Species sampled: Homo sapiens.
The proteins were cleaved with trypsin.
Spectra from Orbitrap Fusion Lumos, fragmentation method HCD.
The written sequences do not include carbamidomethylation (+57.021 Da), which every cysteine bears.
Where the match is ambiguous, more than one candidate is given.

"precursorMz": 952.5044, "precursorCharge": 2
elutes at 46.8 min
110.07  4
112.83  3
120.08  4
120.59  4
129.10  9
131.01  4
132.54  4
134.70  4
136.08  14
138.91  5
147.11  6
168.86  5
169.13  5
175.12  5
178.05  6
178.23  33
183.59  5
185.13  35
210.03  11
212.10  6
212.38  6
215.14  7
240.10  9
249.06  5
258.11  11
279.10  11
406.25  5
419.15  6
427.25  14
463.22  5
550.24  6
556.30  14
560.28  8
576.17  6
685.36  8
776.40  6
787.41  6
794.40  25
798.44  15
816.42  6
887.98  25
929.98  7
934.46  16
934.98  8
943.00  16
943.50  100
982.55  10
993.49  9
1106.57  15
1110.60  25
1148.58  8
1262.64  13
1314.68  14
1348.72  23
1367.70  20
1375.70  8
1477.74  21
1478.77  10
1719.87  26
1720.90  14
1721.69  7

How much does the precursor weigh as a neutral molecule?
Subtract 1.00728 from the m/z and multiply the result by 2: 1902.994 Da.

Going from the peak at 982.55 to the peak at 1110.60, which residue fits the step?
That is a gap of 128.05, so it matches glutamine (Q) (residue mass 128.06).

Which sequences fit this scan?
#1 EQLR[Label:13C(6)15N(4)]QEQALLEEIER[Label:13C(6)15N(4)] (0.99)

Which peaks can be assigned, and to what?
y(1) 185.13
b(2)-H2O 240.10
b(2) 258.11
y(3) 427.25
y(4) 556.30
b(6)-H2O 776.40
b(13)-NH3^2 787.41
b(6) 794.40
y(6) 798.44
y(14)^2 887.98
p-H2O^2 943.50
y(8) 982.55
b(8) 993.49
b(9) 1106.57
y(9) 1110.60
b(11) 1348.72
y(11) 1367.70
b(12) 1477.74
b(14) 1719.87